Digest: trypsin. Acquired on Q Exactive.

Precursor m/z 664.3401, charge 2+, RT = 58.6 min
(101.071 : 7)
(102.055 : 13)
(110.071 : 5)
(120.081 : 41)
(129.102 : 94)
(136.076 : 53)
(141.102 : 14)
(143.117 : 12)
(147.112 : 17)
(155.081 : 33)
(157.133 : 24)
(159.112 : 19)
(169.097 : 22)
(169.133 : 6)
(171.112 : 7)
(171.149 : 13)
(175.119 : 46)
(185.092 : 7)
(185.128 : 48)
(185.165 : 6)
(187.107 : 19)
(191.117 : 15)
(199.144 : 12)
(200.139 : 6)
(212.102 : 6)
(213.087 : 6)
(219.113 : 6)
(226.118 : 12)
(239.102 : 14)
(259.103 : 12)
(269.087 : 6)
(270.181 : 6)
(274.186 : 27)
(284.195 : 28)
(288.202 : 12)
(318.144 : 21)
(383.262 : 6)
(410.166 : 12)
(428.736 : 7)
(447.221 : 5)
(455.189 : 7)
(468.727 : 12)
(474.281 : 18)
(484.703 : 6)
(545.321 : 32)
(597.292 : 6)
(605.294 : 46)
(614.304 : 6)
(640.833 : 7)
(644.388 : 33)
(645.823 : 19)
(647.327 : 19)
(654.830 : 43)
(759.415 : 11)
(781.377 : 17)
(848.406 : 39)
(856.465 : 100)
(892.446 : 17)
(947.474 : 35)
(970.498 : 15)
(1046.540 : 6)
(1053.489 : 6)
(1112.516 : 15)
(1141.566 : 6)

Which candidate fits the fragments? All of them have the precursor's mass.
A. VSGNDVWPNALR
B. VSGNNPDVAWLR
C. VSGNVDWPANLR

B, which is VSGNNPDVAWLR. Compare the matched b and y ions: 5 for A, 10 for B and 5 for C.

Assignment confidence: 0.99
Identified fragments:
| m/z | ion |
|---|---|
| 159.112 | a2 |
| 169.097 | b2-H2O |
| 175.119 | y1 |
| 187.107 | b2 |
| 226.118 | b3-H2O |
| 259.103 | internal SGN |
| 288.202 | y2 |
| 428.736 | y7^2+ |
| 455.189 | b5-NH3 |
| 474.281 | y3 |
| 545.321 | y4 |
| 644.388 | y5 |
| 759.415 | y6 |
| 856.465 | y7 |
| 1141.566 | y10 |